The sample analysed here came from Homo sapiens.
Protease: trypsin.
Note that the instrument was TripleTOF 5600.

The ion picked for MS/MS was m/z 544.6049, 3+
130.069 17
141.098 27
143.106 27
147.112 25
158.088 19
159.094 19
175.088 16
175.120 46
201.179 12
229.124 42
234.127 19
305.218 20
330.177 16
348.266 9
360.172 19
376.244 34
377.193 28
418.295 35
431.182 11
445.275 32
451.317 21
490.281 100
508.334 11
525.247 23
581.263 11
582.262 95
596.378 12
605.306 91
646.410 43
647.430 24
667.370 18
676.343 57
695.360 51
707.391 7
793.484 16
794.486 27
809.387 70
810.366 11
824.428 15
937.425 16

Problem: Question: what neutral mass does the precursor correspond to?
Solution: The m/z less the proton mass (1.00728), all multiplied by 3, is 1630.793 Da.

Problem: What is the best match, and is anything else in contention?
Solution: [iTRAQ8plex]-AC[Methylthio]GLNFADLMAR, probability 0.99

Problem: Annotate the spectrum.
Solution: y1 at 175.120; y3 at 377.193; y4 at 490.281; y5 at 605.306; y6 at 676.343; b1 at 376.244; b2 at 525.247; b3 at 582.262; b4 at 695.360; b5 at 809.387; y3-NH3 at 360.172

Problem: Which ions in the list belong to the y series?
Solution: y1, y3, y4, y5 and y6.

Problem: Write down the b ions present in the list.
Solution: b1, b2, b3, b4 and b5.

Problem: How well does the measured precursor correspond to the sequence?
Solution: The mass error is -0.5 ppm, as the calculated m/z is 544.6052.

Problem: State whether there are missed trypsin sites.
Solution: No missed sites.